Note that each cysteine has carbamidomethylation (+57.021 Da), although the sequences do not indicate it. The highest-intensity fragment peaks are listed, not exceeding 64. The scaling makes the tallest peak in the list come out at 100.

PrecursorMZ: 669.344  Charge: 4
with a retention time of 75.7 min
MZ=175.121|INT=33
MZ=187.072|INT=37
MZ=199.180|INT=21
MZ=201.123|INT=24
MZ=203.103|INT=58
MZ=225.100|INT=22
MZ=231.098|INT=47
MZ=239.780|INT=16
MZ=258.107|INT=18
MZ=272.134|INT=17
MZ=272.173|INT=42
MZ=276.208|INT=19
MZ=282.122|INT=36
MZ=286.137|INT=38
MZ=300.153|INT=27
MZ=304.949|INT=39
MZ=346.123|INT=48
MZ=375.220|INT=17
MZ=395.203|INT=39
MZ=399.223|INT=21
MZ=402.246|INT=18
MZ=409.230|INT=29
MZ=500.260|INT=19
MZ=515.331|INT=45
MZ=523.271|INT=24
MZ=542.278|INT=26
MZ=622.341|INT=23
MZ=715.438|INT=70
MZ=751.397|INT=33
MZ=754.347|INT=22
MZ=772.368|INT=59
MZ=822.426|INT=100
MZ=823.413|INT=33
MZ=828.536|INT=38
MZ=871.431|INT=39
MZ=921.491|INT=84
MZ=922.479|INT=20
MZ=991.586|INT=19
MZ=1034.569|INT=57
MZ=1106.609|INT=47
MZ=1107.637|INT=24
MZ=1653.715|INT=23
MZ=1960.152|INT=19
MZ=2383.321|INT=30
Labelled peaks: 175.121 -> y1+, 272.173 -> y2+, 409.230 -> y3+, 523.271 -> y4+, 622.341 -> y5+, 751.397 -> y6+, 822.426 -> y7+, 921.491 -> y8+, 1034.569 -> y9+, 225.100 -> b2+, 282.122 -> b3+, 395.203 -> b4+, 542.278 -> b5+, 772.368 -> b7+, 871.431 -> b8+, 754.347 -> b7-H2O+, 187.072 -> GE internal, 203.103 -> TE-CO internal, 231.098 -> TE internal, 258.107 -> QE internal, 399.223 -> VGEI internal
Putative IDs:
1) SHGIFTEVNQEVGEIIVAEVNHPR - high, 99%
Mods: none; Theoretical neutral mass: 2673.3511 Da; Explained intensity: 56%; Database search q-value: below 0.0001; Protein: Putative isocitrate lyase subunit B (aceAb, O07717); Taxon: Mycobacterium tuberculosis

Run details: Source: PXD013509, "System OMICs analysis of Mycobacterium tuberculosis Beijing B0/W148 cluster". Sample from Mycobacterium tuberculosis. Recorded for this sample: material: cells; medium: Middlebrook 7H9 with OADC; extract: whole-cell lysate, in-gel trypsin digest. The digesting enzyme was trypsin. Instrument of acquisition: Q Exactive.